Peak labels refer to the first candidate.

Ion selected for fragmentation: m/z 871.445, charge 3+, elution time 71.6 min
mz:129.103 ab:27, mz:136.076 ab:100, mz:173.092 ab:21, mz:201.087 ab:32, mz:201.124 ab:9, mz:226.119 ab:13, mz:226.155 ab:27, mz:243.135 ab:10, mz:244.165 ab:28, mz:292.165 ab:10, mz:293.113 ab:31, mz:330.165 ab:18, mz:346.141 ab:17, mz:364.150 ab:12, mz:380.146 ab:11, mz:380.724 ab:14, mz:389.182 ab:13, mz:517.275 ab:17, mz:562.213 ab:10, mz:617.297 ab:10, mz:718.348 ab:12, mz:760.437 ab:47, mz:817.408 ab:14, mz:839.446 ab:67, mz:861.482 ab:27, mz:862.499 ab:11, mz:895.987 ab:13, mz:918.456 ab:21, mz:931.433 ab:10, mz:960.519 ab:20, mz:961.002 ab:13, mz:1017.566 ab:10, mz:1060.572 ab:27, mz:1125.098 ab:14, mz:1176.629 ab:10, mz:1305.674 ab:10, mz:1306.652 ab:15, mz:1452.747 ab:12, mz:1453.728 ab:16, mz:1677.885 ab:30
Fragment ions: 244.165 y2 +PK, 760.437 y6, 380.724 y6 2+, 861.482 y7 +T, 1176.629 y10 +DTV, 1305.674 y11 +E, 1452.747 y12 +F, 1677.885 y14 +PK, 839.446 y14 2+, 895.987 y15 2+ +I, 960.519 y16 2+ +E, 1060.572 y18 2+ +SI, 1125.098 y19 2+ +E, 201.087 b2 +EA, 364.150 b3 +Y, 129.103 y1-H2O, 226.155 y2-H2O, 718.348 y12-NH3 2+, 346.141 b3-H2O, 562.213 b5-H2O, 173.092 a2, 201.124 int(SI), 226.119 int(PQ), 243.135 int(IE), 292.165 int(YK), 293.113 int(YE), 330.165 int(ESI), 380.146 int(YES), 389.182 int(PQY), 517.275 int(PQYK), 617.297 int(PKFED), 136.076 imm(Y)
Rank 1: EAYESIEIPKFEDTVTPQYKPK
Reliability: firm
Alternative assignments: none
Modifications: none | Theoretical neutral mass: 2611.3058 Da | Observed mass: 2611.313 Da

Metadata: Organism: Solanum lycopersicum. Recorded for this sample: strain: Micro-Tom; material: stamens from 10 mm floral buds. The peptides come from proteins digested with trypsin. Which instrument? Q Exactive.